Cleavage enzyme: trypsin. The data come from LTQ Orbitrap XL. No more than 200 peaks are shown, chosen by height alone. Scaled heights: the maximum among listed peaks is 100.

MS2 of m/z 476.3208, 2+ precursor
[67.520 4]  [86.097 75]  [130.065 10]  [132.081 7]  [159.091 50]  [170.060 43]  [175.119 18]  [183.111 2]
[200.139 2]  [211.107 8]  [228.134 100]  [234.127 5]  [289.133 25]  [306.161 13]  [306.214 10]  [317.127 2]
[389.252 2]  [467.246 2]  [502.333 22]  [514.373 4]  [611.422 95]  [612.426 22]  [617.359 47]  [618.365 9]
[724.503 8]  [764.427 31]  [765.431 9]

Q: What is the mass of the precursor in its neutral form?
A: First m/z − 1.00728, then × 2: 950.627 Da.

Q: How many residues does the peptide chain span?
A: Residues: 8.

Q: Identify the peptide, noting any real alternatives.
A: LNIPLLIR
Match confidence: strong, 95%
Runners-up: none in contention

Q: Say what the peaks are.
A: 86.10 [immonium L/I], 175.12 [y1], 200.14 [a2], 211.11 [b2-NH3], 228.13 [b2], 306.21 [y5(2+)], 514.37 [y4], 611.42 [y5], 612.43 [y5 M+1], 724.50 [y6]

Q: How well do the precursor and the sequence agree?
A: m/z (calc) = 476.3211; error = -0.7 ppm.

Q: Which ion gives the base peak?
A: m/z 228.134 is b2: the first 2 residues (LN), charge 1+.

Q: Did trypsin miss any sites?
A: No site was missed.